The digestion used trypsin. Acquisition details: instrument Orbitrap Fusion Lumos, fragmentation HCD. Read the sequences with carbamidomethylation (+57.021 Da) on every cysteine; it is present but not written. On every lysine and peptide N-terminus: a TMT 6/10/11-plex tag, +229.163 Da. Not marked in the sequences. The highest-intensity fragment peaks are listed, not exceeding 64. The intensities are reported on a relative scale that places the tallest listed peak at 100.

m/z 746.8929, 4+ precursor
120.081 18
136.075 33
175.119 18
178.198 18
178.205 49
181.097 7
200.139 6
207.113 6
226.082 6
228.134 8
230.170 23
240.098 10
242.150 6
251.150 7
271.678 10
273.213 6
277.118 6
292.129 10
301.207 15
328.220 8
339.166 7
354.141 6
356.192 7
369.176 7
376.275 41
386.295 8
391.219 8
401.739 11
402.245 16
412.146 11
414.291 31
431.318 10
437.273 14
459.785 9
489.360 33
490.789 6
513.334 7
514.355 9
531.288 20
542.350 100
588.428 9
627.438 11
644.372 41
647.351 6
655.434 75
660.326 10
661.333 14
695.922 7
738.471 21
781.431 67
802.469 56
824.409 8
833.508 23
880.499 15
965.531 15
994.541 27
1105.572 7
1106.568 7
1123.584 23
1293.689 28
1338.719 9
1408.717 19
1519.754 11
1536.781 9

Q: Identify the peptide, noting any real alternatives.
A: AIQIM[+15.9949]YQNLQQDGLENVHLEQVR
How sure: 0.99

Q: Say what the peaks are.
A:
y1	175.119
y3	402.245
y4	531.288
y5	644.372
y6	781.431
y6++	391.219
y7	880.499
y8	994.541
y9	1123.584
y11	1293.689
y11++	647.351
y12	1408.717
y13	1536.781
b1	301.207
b2	414.291
b3	542.350
b4	655.434
b5	802.469
b6	965.531
y9-H2O	1105.572
y9-NH3	1106.568
y13-NH3	1519.754
y14-NH3++	824.409
b5-CH4SO	738.471
a1	273.213
a2	386.295
a3	514.355
a4	627.438
internal NL-CO	200.139
internal NL	228.134
internal IQ	242.150
internal HL	251.150
internal YQ	292.129
internal QNL	356.192
imm(Y)	136.075
whole tag	230.170